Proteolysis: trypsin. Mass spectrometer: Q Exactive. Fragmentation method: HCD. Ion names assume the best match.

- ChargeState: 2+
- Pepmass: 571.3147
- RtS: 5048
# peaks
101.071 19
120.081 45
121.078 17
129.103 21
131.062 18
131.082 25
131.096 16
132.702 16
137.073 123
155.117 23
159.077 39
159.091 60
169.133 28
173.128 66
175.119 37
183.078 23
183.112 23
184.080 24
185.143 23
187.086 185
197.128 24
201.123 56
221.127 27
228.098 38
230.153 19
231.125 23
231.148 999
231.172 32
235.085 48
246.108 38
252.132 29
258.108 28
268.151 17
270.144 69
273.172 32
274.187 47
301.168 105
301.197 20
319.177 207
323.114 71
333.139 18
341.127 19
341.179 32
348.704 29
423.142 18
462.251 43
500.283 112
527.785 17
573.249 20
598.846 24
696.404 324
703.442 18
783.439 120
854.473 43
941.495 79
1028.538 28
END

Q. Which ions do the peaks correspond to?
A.
| m/z | ion |
|---|---|
| 175.119 | y(1) +R |
| 274.187 | y(2) +V |
| 500.283 | y(4) +PE |
| 696.404 | y(6) +PV |
| 348.704 | y(6)^2+ |
| 783.439 | y(7) +S |
| 854.473 | y(8) +A |
| 1028.538 | y(10) +SS |
| 201.123 | b(2) +LS |
| 462.251 | y(9)-H2O^2+ |
| 183.112 | b(2)-H2O |
| 270.144 | b(3)-H2O |
| 341.179 | b(4)-H2O |
| 173.128 | a(2) |
| 228.098 | internal-SSA-H2O |
| 246.108 | internal-SSA |
| 333.139 | internal-SSAS |

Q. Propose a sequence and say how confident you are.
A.
* LSSASPVPEVR, high

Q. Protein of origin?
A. Eukaryotic translation initiation factor 3 subunit A (LOC112277869, A0A2K1ICN3), residues 428 to 438; the same sequence is also encoded elsewhere (other genes: 1).

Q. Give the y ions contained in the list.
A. y1, y2, y4, y6, y7, y8 and y10.

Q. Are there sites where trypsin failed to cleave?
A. None.